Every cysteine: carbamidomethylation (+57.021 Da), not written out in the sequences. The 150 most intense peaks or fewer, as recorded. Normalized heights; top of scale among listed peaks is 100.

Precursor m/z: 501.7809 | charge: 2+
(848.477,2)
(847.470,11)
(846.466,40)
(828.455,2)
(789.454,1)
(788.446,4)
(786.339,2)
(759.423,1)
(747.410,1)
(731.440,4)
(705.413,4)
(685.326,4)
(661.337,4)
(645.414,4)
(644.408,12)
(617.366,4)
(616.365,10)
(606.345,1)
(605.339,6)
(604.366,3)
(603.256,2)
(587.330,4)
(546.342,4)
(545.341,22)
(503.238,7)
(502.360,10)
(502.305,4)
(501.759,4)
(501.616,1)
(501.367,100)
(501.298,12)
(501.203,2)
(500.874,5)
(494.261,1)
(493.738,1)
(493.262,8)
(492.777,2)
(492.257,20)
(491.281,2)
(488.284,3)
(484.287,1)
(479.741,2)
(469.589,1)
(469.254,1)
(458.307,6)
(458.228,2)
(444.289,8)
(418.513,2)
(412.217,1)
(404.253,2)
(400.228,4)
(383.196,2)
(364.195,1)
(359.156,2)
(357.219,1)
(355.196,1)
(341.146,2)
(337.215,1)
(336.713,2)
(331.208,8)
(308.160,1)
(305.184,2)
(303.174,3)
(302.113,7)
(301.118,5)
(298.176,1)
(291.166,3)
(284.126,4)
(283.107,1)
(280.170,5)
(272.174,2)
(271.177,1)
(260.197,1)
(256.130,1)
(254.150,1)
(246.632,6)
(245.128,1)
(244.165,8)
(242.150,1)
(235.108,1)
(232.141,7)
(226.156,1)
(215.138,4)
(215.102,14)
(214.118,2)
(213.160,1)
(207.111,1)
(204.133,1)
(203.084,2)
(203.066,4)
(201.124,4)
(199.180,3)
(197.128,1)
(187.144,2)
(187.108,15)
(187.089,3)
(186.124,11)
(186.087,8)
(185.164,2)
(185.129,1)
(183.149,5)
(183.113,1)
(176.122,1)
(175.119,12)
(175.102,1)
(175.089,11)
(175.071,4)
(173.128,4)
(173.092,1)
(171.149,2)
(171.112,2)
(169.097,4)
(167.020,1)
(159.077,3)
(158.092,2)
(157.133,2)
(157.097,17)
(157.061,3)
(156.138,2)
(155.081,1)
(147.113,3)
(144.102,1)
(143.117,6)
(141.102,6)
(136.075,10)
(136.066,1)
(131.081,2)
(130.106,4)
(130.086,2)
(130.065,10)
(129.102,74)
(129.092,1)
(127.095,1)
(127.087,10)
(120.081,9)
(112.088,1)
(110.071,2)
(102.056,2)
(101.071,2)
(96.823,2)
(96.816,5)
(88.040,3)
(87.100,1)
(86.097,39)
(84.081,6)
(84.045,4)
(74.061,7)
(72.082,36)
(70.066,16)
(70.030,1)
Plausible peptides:
1. GVN[Deamidated]SVTLVGR (99%)
Mods: deamidation on N3 | Formula: C42H75N13O15 | Theoretical neutral mass: 1001.5506 Da | Precursor error: -3.3 ppm | Cleavages seen: 8 of 9 | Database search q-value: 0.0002 | Observed mass: 1001.547 Da
Fragment ions: 72.082 = V immonium, 74.061 = T immonium, 86.097 = L/I immonium, 87.100 = L/I immonium isotope, 112.088 = R-NH3 immonium, 129.102 = a2+, 130.106 = a2+ isotope, 157.097 = b2+, 158.092 = y1-NH3+, 169.097 = int SV-H2O, 173.128 = int VT-CO, 175.071 = int N[Deamidated]S-CO, 175.119 = y1+, 176.122 = y1+ isotope, 183.113 = int VT-H2O, 185.164 = int LV-CO, 187.108 = int SV, 187.144 = int TL-CO, 197.128 = int TL-H2O, 201.124 = int VT, 203.066 = int N[Deamidated]S, 213.160 = int LV, 215.102 = int VN[Deamidated], 215.138 = int TL, 232.141 = y2+, 331.208 = y3+, 341.146 = b4-H2O+, 357.219 = y7-H2O++, 359.156 = b4+, 444.289 = y4+, 458.228 = b5+, 492.777 = parent-H2O++, 545.341 = y5+, 546.342 = y5+ isotope, 644.408 = y6+, 645.414 = y6+ isotope, 731.440 = y7+, 828.455 = b9+, 846.466 = y8+, 847.470 = y8+ isotope, 848.477 = y8+ 2nd isotope

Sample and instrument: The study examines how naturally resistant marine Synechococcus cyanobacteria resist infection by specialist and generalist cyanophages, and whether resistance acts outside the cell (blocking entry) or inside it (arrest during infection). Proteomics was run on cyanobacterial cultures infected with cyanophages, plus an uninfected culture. Experimental condition: organism: Synechococcus; treatment: uninfected. The proteins had been digested by trypsin. MS2 spectra: HCD, acquired on Q Exactive.